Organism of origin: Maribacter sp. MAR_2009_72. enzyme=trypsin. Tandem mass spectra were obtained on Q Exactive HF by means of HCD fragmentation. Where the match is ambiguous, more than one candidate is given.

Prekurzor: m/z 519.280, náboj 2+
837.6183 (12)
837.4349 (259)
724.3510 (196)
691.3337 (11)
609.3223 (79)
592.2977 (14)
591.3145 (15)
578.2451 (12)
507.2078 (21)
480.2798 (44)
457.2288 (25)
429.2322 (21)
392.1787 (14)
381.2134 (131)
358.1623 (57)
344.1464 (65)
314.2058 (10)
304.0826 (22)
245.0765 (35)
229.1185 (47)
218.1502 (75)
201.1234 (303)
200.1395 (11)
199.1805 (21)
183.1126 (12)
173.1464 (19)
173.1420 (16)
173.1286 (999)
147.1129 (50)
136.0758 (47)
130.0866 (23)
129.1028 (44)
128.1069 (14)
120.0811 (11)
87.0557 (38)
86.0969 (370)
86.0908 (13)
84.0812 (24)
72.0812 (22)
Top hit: SLLDEVYAK
Estimated probability: 0.99
Next best: none close
Elemental formula: C47H76N10O16
Cleavages seen: 7 of 8
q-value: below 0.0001
Fragment ions:
837.6183 (12) (?)
837.4349 (259) (y7)
724.3510 (196) (y6)
691.3337 (11) (?)
609.3223 (79) (y5)
592.2977 (14) (y5-NH3)
591.3145 (15) (y5-H2O)
578.2451 (12) (?)
507.2078 (21) (int. DEVY)
480.2798 (44) (y4)
457.2288 (25) (int. LDEV)
429.2322 (21) (b4)
392.1787 (14) (int. EVY)
381.2134 (131) (y3)
358.1623 (57) (int. LDE)
344.1464 (65) (int. DEV)
314.2058 (10) (b3)
304.0826 (22) (?)
245.0765 (35) (int. DE)
229.1185 (47) (int. LD)
218.1502 (75) (y2)
201.1234 (303) (b2)
200.1395 (11) (y2-H2O)
199.1805 (21) (?)
183.1126 (12) (b2-H2O)
173.1464 (19) (?)
173.1420 (16) (?)
173.1286 (999) (a2)
147.1129 (50) (y1)
136.0758 (47) (imm(Y))
130.0866 (23) (y1-NH3)
129.1028 (44) (y1-H2O)
128.1069 (14) (?)
120.0811 (11) (?)
87.0557 (38) (?)
86.0969 (370) (imm(L/I))
86.0908 (13) (?)
84.0812 (24) (imm(K-NH3))
72.0812 (22) (imm(V))